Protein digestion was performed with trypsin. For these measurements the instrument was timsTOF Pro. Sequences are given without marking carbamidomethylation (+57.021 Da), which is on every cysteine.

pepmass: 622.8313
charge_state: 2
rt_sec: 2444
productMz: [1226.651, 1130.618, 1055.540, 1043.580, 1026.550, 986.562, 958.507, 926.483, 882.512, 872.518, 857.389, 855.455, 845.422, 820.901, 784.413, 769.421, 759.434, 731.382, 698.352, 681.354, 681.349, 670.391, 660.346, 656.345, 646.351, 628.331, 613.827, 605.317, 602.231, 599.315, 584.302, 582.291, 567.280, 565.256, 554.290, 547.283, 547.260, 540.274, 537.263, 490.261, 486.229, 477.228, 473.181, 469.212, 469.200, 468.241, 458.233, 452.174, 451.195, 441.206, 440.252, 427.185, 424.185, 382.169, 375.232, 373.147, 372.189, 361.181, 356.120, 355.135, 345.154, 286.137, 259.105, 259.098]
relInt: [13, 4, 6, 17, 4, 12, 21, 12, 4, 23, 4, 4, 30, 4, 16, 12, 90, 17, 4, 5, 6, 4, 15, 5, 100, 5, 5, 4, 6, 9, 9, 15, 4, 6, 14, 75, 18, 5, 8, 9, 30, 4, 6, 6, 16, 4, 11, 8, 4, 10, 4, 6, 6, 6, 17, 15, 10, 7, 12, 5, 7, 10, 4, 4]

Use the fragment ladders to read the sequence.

The precursor is at m/z 622.8313, its charge is 2+, and its neutral mass is 1243.648 Da.

y ions in order from the C-terminus, measured from water plus a proton (19.018):
y ion 375.232: +356.214 = a gap that this step does not resolve
y ion 490.261: +115.029 = D
y ion 547.283: +57.022 = G
y ion 646.351: +99.068 = V
y ion 759.434: +113.083 = L/I
y ion 872.518: +113.084 = L/I
y ion 986.562: +114.044 = N
y ion 1043.580: +57.018 = G
y ion 1130.618: +87.038 = S
From the end of the y ladder to the whole peptide (MH+): 114.04 = N

b ladder from the N-terminus, baseline proton = 1.007:
b ion 259.105: +258.098 = perhaps E + E
b ion 373.147: +114.042 = N
b ion 486.229: +113.082 = L/I
b ion 599.315: +113.086 = L/I

Result: NSGNLLVGD[356.214 Da], incomplete where a mass is shown. Any L could be I.

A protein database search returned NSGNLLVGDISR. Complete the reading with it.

ISR accounts for the 356.214 gap (calc. 356.217).
Total: 1243.652 Da calculated, 1243.648 Da from the precursor.

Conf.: 0.99
Peak labels: 375.232 y3 +ISR, 490.261 y4 +D, 547.283 y5 +G, 646.351 y6 +V, 759.434 y7 +L, 872.518 y8 +L, 986.562 y9 +N, 1043.580 y10 +G, 1130.618 y11 +S, 259.105 b3 +NSG, 373.147 b4 +N, 486.229 b5 +L, 599.315 b6 +L, 1026.550 y10-NH3, 355.135 b4-H2O, 356.120 b4-NH3, 469.200 b5-NH3, 582.291 b6-NH3, 681.354 b7-NH3, 345.154 a4, 458.233 a5, 613.827 precursor-H2O^2, 286.137 internal GDI, 372.189 internal SGNL